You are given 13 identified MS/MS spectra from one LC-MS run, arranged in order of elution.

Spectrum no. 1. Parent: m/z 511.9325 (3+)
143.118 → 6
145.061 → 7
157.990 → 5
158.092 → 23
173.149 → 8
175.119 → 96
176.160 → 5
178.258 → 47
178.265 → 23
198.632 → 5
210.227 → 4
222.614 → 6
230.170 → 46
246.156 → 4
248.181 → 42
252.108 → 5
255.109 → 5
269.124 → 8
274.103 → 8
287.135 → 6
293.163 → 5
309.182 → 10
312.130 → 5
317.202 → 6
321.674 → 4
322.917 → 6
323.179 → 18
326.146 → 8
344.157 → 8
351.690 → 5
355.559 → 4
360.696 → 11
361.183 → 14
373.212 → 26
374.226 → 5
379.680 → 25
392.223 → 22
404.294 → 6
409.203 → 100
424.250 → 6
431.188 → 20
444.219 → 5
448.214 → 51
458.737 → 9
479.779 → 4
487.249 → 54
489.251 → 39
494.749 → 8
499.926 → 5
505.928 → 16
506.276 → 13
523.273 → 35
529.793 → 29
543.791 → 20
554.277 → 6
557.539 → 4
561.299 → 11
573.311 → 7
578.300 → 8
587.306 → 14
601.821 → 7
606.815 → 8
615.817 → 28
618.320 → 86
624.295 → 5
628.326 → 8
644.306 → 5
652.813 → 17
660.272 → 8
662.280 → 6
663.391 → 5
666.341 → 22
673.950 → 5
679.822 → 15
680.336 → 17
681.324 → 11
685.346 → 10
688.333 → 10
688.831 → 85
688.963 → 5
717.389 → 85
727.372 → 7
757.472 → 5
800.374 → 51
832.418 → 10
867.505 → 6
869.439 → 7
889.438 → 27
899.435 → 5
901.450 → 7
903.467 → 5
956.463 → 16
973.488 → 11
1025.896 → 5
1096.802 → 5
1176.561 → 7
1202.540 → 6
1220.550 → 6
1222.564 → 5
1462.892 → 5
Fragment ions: y1 at 175.119, y3 at 361.183, y4 at 448.214, y5 at 561.299, y6 at 618.320, y7 at 717.389, y8 at 832.418, y9 at 889.438, y10^2 at 523.273, b1 at 317.202, b2 at 374.226, b3 at 489.251, b4^2 at 323.179, b5^2 at 351.690, b6^2 at 409.203, b7^2 at 458.737, b8 at 973.488, b8^2 at 487.249, b9^2 at 543.791, b10^2 at 587.306, b11^2 at 615.817, b12^2 at 680.336, y1-NH3 at 158.092, y2-NH3 at 287.135, y3-NH3 at 344.157, y4-NH3 at 431.188, b4-NH3 at 628.326, b5-NH3 at 685.346, b6-NH3 at 800.374, b7-NH3 at 899.435, b8-NH3 at 956.463, b10-H2O^2 at 578.300, b11-H2O^2 at 606.815, prec-H2O^3 at 505.928, int(SG) at 145.061, int(SGE) at 274.103, intact tag at 230.170
Match: (+229.16)-SGDRGDVGISGER (0.99)
Termini: one end was not made by the enzyme; Order taken from the database: none

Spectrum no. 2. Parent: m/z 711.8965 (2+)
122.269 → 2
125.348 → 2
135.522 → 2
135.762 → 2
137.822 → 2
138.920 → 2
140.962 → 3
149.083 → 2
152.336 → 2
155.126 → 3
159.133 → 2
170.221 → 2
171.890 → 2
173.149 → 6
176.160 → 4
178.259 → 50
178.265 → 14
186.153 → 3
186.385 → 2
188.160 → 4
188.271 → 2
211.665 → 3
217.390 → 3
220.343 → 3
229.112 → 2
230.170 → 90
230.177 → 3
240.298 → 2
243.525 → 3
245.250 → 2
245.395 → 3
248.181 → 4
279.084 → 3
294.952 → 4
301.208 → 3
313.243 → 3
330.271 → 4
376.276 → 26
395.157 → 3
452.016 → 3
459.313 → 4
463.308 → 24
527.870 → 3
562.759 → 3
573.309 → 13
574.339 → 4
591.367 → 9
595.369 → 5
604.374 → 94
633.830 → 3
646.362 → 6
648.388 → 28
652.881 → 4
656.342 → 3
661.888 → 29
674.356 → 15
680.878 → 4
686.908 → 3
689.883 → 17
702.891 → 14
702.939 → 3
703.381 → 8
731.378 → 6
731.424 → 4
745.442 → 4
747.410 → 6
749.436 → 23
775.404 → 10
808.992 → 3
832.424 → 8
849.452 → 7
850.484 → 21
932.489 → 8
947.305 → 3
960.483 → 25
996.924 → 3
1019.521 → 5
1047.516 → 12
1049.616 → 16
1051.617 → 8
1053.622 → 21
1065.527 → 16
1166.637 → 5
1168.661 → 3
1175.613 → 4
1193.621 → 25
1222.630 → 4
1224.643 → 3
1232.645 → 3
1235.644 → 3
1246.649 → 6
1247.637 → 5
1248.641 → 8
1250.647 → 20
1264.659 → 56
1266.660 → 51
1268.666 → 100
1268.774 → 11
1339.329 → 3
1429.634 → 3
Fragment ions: y1 at 376.276, y2 at 463.308, y3 at 591.367, y4 at 648.388, y5 at 749.436, y6 at 850.484, b2 at 573.309, b3 at 674.356, b4 at 775.404, b5 at 832.424, b6 at 960.483, b7 at 1047.516, y3-NH3 at 574.339, y5-H2O at 731.424, b3-H2O at 656.342, a3 at 646.362, a4 at 747.410, a6 at 932.489, a7 at 1019.521, prec-H2O^2 at 702.891, prec-NH3^2 at 703.381, intact tag at 230.170
Match: (+229.16)-DK(+100.02)TTGQSK(+229.16) (0.90)
Order taken from the database: D1-K2

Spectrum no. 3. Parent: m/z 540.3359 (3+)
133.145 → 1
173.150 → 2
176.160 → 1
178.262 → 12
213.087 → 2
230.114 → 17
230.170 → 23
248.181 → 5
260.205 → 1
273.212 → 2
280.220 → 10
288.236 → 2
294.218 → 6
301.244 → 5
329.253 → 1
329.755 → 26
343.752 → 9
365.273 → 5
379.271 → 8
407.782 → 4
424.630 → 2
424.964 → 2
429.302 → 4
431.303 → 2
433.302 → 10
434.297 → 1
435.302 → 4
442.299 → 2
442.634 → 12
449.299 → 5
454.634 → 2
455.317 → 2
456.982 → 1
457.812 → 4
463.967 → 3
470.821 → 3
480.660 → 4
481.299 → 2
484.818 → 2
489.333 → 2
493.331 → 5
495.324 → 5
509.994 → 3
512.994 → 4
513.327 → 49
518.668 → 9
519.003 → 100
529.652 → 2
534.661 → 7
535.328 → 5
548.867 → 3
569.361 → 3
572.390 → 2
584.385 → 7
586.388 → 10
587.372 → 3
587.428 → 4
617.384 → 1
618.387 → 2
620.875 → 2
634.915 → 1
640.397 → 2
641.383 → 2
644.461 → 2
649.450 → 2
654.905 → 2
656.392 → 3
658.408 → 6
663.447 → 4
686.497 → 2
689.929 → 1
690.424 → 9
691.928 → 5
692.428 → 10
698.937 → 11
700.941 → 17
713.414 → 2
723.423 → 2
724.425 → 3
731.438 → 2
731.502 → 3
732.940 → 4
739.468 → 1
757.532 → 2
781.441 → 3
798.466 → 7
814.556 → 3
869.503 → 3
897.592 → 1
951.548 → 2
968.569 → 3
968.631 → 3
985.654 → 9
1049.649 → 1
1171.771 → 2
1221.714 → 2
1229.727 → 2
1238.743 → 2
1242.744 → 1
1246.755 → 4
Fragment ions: y2 at 230.114, y3 at 587.372, y4 at 658.408, b1 at 587.428, b1^2 at 294.218, b2 at 686.497, b2^2 at 343.752, b3 at 757.532, b3^2 at 379.271, b4 at 814.556, b4^2 at 407.782, b5^2 at 481.299, y2-NH3 at 213.087, y3-H2O at 569.361, y4-H2O at 640.397, y4-NH3 at 641.383, y6-CH4SO at 798.466, y7-CH4SO at 869.503, y8-CH4SO at 968.569, b5-CH4SO at 897.592, b6-CH4SO at 968.631, prec-CH4SO^3 at 519.003, prec-NH3^3 at 534.661, intact tag at 230.170
Match: (+229.16)-K(+229.16)VAGM(+15.99)AK(+229.16)PN (0.85)
Termini: one end was not made by the enzyme; Order taken from the database: P8-N9

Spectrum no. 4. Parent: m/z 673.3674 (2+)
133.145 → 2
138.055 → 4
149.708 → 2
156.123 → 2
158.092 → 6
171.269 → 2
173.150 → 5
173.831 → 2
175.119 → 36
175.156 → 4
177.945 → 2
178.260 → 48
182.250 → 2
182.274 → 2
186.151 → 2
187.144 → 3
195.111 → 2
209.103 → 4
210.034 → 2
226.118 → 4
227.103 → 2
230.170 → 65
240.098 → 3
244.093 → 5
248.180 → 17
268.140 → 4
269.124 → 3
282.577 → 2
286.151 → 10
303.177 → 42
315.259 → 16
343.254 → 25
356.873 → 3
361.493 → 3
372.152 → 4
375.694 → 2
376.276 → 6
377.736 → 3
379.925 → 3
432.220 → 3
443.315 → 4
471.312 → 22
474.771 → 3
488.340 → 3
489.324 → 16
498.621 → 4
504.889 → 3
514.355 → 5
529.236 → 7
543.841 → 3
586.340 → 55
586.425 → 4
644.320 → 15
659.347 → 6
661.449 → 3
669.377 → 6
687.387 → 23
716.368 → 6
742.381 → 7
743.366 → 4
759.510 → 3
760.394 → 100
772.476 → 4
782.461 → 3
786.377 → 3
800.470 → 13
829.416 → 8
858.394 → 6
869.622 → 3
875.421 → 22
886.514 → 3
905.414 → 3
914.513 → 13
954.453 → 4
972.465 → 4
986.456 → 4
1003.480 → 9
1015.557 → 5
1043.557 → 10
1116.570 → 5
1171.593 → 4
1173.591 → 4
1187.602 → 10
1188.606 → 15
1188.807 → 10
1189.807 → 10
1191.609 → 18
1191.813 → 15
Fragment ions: y1 at 175.119, y2 at 303.177, y3 at 432.220, y5 at 659.347, y6 at 760.394, y7 at 875.421, y8 at 1003.480, b1 at 343.254, b2 at 471.312, b3 at 586.340, b4 at 687.387, b5 at 800.470, b6 at 914.513, b7 at 1043.557, y1-NH3 at 158.092, y2-NH3 at 286.151, y4-NH3 at 529.236, y6-H2O at 742.381, y6-NH3 at 743.366, y7-NH3 at 858.394, y8-NH3 at 986.456, b4-H2O at 669.377, b5-H2O at 782.461, a1 at 315.259, a2 at 443.315, a5 at 772.476, a6 at 886.514, a7 at 1015.557, int(QN(+0.98)) at 244.093, int(NEQ) at 372.152, intact tag at 230.170
Match: (+229.16)-LQN(+0.98)TLNEQR (0.99)
Order taken from the database: none

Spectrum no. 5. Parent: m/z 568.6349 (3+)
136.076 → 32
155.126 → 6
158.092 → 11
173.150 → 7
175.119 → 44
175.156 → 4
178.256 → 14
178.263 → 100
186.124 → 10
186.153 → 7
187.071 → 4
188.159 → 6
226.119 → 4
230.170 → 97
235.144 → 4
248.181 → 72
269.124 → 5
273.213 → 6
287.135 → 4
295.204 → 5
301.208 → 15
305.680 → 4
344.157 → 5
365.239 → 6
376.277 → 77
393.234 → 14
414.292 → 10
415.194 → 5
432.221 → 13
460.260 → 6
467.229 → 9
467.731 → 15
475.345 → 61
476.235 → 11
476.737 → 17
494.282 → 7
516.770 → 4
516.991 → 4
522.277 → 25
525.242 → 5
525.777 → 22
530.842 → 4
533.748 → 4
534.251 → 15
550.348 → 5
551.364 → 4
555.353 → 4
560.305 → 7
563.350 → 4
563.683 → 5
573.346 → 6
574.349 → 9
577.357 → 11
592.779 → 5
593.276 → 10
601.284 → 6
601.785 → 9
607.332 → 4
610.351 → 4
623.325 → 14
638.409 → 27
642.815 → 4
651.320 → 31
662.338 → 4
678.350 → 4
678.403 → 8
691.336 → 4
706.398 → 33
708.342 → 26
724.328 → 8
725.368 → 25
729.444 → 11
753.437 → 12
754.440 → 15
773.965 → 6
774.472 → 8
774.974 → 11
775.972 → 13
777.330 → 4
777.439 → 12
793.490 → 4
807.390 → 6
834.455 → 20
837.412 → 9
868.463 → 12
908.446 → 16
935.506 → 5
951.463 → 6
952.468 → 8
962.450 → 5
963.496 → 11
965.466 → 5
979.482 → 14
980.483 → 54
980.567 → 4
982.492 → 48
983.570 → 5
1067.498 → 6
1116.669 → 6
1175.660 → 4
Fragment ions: y1 at 376.277, y2 at 475.345, y3 at 638.409, y4 at 753.437, y5 at 868.463, y8^2 at 706.398, b6 at 951.463, b6^2 at 476.235, b7^2 at 533.748, b6-H2O^2 at 467.229, imm(Y) at 136.076, intact tag at 230.170
Match: YEEGK(+229.16)DDYVK(+229.16) (0.99)
Order taken from the database: Y1-E2, E3-K5

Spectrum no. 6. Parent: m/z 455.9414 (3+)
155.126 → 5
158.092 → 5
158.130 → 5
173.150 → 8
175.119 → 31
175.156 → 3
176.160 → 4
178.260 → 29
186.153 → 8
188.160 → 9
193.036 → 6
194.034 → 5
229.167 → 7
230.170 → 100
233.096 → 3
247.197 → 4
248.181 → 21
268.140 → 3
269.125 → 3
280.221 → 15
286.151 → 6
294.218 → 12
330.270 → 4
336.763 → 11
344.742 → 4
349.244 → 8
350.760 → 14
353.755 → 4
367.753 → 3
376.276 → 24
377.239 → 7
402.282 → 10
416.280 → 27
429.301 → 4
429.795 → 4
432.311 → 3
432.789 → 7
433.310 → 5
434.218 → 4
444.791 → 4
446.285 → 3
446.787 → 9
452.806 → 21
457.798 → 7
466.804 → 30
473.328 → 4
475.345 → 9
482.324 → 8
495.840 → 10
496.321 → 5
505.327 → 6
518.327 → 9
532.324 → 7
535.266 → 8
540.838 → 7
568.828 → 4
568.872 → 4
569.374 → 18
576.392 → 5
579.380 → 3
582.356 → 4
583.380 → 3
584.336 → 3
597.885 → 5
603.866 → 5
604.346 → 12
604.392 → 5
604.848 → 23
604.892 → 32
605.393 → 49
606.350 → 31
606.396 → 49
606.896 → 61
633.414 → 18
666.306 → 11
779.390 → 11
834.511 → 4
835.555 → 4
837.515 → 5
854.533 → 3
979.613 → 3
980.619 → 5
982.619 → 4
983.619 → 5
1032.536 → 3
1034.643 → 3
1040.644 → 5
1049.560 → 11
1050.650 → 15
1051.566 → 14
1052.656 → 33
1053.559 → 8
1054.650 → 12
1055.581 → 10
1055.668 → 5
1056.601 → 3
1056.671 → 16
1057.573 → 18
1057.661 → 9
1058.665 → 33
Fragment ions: y1 at 175.119, y3 at 434.218, y4 at 535.266, y4^2 at 268.140, y5 at 666.306, y6 at 779.390, b1^2 at 294.218, b2^2 at 350.760, b3^2 at 416.280, b4^2 at 466.804, b5^2 at 532.324, y1-NH3 at 158.092, y2-NH3 at 286.151, b4-H2O^2 at 457.798, intact tag at 230.170
Match: (+229.16)-K(+229.16)LMTMQR (0.99)
Order taken from the database: none

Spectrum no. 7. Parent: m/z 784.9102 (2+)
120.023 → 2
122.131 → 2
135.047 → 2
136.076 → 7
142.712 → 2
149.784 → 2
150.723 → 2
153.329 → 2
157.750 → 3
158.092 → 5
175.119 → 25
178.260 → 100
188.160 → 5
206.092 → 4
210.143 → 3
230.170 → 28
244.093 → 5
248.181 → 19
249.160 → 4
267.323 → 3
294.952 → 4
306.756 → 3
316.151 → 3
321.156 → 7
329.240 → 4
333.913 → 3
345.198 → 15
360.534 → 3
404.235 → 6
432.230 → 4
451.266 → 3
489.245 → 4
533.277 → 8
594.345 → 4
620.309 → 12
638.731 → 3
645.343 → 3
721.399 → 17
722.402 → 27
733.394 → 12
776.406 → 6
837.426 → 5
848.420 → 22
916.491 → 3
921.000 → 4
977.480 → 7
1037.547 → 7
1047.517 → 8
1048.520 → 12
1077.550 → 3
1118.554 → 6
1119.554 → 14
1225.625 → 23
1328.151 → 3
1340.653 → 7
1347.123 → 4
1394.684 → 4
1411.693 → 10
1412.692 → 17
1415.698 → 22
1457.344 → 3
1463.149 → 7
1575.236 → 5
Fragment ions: y1 at 175.119, y3 at 451.266, y6 at 721.399, b1 at 345.198, b2 at 432.230, b3 at 533.277, b4 at 620.309, b5 at 733.394, b6 at 848.420, b8 at 1047.517, b9 at 1118.554, y1-NH3 at 158.092, y2-NH3 at 321.156, a2 at 404.235, int(SLN(+0.98)) at 316.151, imm(Y) at 136.076, intact tag at 230.170
Match: (+229.16)-DSTSLN(+0.98)QAALYR (0.99)
Order taken from the database: Q7-A8, L10-Y11

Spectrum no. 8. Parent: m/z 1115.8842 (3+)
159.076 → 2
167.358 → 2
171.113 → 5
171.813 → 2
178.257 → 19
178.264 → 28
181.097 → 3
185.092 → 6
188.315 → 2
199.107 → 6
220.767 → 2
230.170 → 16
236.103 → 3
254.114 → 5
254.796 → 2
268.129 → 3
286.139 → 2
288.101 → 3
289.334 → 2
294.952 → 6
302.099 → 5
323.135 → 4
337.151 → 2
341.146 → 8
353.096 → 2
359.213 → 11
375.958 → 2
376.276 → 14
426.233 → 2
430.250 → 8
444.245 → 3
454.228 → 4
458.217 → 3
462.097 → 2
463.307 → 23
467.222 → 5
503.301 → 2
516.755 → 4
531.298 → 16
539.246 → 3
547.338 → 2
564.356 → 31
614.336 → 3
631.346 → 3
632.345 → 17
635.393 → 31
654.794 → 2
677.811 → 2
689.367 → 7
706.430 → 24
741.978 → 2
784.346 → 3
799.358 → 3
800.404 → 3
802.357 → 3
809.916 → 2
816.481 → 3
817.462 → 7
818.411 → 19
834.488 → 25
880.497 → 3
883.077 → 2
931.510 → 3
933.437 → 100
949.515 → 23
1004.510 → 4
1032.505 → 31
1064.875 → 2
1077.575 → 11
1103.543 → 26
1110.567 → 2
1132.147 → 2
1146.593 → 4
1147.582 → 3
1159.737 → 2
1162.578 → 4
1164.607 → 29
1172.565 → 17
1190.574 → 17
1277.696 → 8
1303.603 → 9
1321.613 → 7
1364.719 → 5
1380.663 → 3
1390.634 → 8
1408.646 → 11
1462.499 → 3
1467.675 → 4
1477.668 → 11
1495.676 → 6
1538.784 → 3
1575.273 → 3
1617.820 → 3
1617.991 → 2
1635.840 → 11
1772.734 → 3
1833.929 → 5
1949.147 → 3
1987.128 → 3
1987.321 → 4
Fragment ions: y1 at 376.276, y2 at 463.307, y3 at 564.356, y4 at 635.393, y5 at 706.430, y6 at 834.488, y7 at 949.515, y8 at 1077.575, y9 at 1164.607, y10 at 1277.696, y11 at 1364.719, y13 at 1538.784, y14 at 1635.840, b1 at 359.213, b2 at 430.250, b3 at 531.298, b4 at 632.345, b5 at 689.367, b6 at 818.411, b7 at 933.437, b8 at 1032.505, b9 at 1103.543, b10 at 1190.574, b11 at 1321.613, b12 at 1408.646, b13 at 1495.676, y6-H2O at 816.481, y6-NH3 at 817.462, y7-H2O at 931.510, y9-H2O at 1146.593, y9-NH3 at 1147.582, y14-H2O at 1617.820, y14-NH3^2 at 809.916, b4-H2O at 614.336, b6-H2O at 800.404, b10-H2O at 1172.565, b11-H2O at 1303.603, b12-H2O at 1390.634, b13-H2O at 1477.668, a3 at 503.301, a8 at 1004.510, a10 at 1162.578, a13 at 1467.675, int(TG) at 159.076, int(VA) at 171.113, int(TP-H2O) at 181.097, int(PS) at 185.092, int(TP) at 199.107, int(DVA) at 286.139, int(GED) at 302.099, intact tag at 230.170
Match: (+229.16)-EATTGEDVASMSSP(+15.99)TPSSSLSQDQAATSK(+229.16) picked at isotope +1 (0.85)
Order taken from the database: P14-T15

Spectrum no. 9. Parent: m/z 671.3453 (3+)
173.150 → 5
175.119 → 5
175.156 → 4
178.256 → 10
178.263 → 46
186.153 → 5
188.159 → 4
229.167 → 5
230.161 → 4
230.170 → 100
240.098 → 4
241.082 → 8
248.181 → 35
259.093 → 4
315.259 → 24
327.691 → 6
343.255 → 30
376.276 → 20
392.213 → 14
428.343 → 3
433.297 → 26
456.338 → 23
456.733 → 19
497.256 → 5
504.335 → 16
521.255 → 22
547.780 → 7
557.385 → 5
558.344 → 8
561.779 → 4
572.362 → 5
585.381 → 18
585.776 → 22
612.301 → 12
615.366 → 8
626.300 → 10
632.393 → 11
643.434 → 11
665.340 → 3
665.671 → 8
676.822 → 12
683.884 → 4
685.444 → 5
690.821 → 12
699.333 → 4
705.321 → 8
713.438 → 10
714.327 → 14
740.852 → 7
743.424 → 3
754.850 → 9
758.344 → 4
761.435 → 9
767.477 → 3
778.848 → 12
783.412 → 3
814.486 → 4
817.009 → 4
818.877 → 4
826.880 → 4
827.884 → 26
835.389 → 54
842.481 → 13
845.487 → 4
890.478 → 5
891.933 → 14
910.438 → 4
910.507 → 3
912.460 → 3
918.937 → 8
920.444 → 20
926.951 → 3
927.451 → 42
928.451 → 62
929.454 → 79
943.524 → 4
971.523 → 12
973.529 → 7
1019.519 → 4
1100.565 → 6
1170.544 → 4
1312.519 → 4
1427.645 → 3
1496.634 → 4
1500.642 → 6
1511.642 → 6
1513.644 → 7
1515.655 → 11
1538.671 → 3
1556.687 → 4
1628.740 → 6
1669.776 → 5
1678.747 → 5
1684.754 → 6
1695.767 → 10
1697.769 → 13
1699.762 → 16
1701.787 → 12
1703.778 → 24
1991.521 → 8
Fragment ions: y1 at 376.276, y2 at 433.297, y3 at 504.335, y4 at 632.393, y5 at 783.412, y5^2 at 392.213, y6 at 912.460, y6^2 at 456.733, y7^2 at 521.255, y8 at 1170.544, y8^2 at 585.776, y10 at 1427.645, y10^2 at 714.327, y11 at 1556.687, y11^2 at 778.848, y12 at 1669.776, y12^2 at 835.389, b1 at 343.255, b2 at 456.338, b3 at 585.381, b4 at 713.438, b5 at 842.481, b6 at 971.523, b7 at 1100.565, y4-NH3 at 615.366, y10-H2O^2 at 705.321, y11-H2O at 1538.671, y12-NH3^2 at 826.880, a1 at 315.259, a2 at 428.343, a3 at 557.385, a4 at 685.444, a5 at 814.486, a6 at 943.524, prec-H2O^3 at 665.340, prec-NH3^3 at 665.671, intact tag at 230.170
Match: (+229.16)-ILEQEEEEEQAGK(+229.16), carrying a sodium ion in place of a proton (+21.982 Da) at an undetermined site (0.90)

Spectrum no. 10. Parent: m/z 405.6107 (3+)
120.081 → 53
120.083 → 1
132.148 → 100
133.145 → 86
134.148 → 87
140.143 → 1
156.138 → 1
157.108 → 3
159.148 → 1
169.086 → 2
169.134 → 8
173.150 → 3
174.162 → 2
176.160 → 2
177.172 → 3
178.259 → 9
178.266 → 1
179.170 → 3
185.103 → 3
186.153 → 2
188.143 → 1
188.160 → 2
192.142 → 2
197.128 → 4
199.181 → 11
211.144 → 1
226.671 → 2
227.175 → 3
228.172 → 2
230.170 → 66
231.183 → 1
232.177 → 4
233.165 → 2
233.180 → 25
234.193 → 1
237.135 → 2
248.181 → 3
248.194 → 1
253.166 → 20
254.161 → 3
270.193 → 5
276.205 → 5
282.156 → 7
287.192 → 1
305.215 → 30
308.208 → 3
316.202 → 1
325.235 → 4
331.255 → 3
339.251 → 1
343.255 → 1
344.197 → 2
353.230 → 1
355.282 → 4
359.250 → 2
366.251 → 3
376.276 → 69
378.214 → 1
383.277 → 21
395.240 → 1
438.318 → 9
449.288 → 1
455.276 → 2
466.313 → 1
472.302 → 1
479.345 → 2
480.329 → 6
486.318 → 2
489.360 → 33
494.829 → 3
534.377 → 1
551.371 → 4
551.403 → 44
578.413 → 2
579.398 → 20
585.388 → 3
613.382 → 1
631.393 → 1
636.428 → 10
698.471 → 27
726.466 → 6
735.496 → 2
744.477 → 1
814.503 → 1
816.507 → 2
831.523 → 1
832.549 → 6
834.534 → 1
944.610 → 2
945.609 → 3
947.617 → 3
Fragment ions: y1 at 376.276, y2 at 489.360, y3 at 636.428, y4 at 735.496, y5 at 832.549, y6^2 at 494.829, y7^2 at 551.371, b2 at 227.175, b3 at 383.277, b3^2 at 192.142, b4 at 480.329, b5 at 579.398, b6 at 726.466, y1-NH3 at 359.250, y6-NH3^2 at 486.318, b3-NH3 at 366.251, a2 at 199.181, a3 at 355.282, a5 at 551.403, a6 at 698.471, int(PVF) at 344.197, int(RPV) at 353.230, int(IRPV) at 466.313, imm(F) at 120.081, intact tag at 230.170
Match: IIRPVFLK(+229.16) (0.99)
Order taken from the database: none

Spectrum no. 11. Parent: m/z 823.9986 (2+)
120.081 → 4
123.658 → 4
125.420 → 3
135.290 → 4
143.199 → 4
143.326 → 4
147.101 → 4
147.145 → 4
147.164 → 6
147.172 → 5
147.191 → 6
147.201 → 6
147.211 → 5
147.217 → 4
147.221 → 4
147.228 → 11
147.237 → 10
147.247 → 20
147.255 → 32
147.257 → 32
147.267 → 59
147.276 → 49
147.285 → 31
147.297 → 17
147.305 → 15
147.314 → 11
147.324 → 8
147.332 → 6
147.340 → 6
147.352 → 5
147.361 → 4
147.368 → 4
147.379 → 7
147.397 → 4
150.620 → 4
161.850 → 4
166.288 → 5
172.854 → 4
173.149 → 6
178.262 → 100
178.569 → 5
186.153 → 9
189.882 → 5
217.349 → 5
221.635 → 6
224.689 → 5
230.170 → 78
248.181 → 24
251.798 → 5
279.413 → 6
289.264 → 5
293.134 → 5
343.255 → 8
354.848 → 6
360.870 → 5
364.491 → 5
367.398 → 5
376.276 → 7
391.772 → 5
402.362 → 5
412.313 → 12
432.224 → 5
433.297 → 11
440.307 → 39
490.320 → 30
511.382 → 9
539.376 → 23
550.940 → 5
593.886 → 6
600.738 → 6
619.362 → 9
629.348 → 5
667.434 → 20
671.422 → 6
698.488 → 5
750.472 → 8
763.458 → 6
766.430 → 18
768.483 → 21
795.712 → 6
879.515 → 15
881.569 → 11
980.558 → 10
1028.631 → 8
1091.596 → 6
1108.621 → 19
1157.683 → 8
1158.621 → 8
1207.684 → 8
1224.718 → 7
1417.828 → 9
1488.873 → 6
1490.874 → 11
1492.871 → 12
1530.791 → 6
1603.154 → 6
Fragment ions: y1 at 376.276, y2 at 433.297, y3 at 490.320, y4 at 619.362, y5 at 766.430, y6 at 879.515, y7 at 980.558, y8 at 1108.621, y9 at 1207.684, b2 at 440.307, b3 at 539.376, b4 at 667.434, b5 at 768.483, b6 at 881.569, b7 at 1028.631, b8 at 1157.683, y8-NH3 at 1091.596, b5-H2O at 750.472, a2 at 412.313, a3 at 511.382, imm(F) at 120.081, intact tag at 230.170
Match: (+229.16)-PLVQTIFEGGK(+229.16) (0.99)
Order taken from the database: P1-L2

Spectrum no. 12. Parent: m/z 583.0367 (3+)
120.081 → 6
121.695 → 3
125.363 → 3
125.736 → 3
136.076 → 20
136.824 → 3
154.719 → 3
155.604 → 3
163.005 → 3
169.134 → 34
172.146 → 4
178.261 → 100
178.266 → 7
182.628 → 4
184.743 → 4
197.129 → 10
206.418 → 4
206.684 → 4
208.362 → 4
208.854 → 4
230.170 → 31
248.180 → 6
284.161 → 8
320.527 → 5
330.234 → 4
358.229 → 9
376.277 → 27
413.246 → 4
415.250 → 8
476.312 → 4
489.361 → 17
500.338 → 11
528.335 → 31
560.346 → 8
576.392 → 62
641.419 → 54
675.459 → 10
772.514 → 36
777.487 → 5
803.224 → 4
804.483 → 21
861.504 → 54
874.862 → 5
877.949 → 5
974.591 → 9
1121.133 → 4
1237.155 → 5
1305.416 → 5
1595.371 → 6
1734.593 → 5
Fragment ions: y1 at 376.277, y2 at 489.361, y3 at 576.392, y4 at 675.459, y5 at 772.514, b1 at 358.229, b2 at 415.250, b3 at 528.335, b4 at 641.419, b5 at 804.483, b6 at 861.504, b7 at 974.591, a1 at 330.234, a3 at 500.338, int(PV-CO) at 169.134, int(PV) at 197.129, int(PVS) at 284.161, imm(Y) at 136.076, intact tag at 230.170
Match: (+229.16)-QGLLYGIPVSLK(+229.16) picked at isotope +1 (0.99)
Order taken from the database: none

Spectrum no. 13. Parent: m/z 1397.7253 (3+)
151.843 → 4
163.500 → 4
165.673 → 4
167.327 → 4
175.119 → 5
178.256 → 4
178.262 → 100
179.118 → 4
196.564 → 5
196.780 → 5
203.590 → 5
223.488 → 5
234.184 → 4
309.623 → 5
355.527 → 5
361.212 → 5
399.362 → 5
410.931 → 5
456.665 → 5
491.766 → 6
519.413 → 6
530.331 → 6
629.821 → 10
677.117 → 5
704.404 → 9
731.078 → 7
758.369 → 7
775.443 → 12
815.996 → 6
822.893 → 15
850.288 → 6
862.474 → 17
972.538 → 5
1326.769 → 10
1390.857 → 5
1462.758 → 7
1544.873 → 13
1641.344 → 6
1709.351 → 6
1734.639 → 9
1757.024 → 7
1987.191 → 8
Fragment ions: y1 at 175.119, y4 at 530.331, y8 at 972.538, y12 at 1326.769, y14 at 1544.873, y16 at 1757.024, b1 at 361.212, b4 at 704.404, b5 at 775.443, b6 at 862.474, b9^2 at 629.821, b11^2 at 758.369, b12^2 at 822.893
Match: (+229.16)-MIVMASHMQEQEVGDGTNFVLVFAGALLELAEELLR picked at isotope +1 (0.90)
Order taken from the database: I2-M4, H7-Q9, E10-Q11, V13-V20, L21-V22, F23-A24, G25-L28, E29-E32, E33-L35

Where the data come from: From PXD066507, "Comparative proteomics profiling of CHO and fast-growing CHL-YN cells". Source species: Cricetulus griseus. Conditions of this sample: tmt channels: CHO-K1-IgG cells, CHL-YN-IgG cells, lung tissue (triplicates); fraction: 23. Cleaved with trypsin. The fragmentation method was HCD, and the measurements were made on Orbitrap Fusion Lumos.